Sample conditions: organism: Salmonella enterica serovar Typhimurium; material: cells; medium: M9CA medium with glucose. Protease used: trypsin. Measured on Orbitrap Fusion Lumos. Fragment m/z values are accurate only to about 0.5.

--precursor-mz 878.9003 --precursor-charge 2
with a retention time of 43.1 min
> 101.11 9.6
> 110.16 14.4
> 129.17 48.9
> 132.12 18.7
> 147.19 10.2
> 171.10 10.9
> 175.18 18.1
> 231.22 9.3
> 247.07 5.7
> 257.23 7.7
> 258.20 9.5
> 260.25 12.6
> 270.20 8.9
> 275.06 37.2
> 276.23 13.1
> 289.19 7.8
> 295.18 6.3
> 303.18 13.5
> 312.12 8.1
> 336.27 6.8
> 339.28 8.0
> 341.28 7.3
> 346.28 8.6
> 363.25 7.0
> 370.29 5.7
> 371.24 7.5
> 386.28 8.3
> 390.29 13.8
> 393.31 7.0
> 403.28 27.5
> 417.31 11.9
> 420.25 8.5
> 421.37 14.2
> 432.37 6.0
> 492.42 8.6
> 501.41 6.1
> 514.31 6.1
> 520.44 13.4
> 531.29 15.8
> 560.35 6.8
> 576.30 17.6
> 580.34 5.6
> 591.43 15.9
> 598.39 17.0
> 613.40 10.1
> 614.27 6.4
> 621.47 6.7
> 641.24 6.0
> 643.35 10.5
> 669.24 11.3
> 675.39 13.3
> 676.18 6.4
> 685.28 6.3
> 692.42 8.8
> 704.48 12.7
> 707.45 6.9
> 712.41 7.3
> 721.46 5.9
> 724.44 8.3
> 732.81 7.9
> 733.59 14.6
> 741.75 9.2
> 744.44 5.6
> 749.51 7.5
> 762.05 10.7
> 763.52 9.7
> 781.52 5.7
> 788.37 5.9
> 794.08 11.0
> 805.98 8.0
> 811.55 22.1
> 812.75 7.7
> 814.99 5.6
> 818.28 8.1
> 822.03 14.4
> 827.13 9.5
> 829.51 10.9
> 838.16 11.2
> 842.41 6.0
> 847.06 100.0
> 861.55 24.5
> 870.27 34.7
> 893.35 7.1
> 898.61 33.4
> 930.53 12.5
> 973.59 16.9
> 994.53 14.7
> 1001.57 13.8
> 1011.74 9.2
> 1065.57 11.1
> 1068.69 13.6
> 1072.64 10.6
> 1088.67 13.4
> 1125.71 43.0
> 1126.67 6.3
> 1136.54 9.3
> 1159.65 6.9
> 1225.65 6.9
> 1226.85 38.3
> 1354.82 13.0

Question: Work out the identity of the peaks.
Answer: 175.18 = y1; 303.18 = y2; 432.37 = y3; 560.35 = y4; 707.45 = y5; 893.35 = y6; 994.53 = y7; 1065.57 = y8; 1136.54 = y9; 814.99 = y13++; 363.25 = b3; 492.42 = b4; 621.47 = b5; 692.42 = b6; 763.52 = b7; 258.20 = b2-H2O; 346.28 = b3-NH3; 675.39 = b6-NH3; 101.11 = a1; 870.27 = precursor-H2O++

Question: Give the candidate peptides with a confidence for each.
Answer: KFSEEAATWM(+15.99)QEQR (99%)

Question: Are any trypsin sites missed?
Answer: It contains 1, located after K1.

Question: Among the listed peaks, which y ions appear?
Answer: y1, y2, y3, y4, y5, y6, y7, y8, y9 and y13.

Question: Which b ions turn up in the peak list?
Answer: b3, b4, b5, b6 and b7.

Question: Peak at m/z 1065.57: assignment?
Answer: The peak at m/z 1065.57 is y8: the last 8 residues (ATWMQEQR), charge 1+.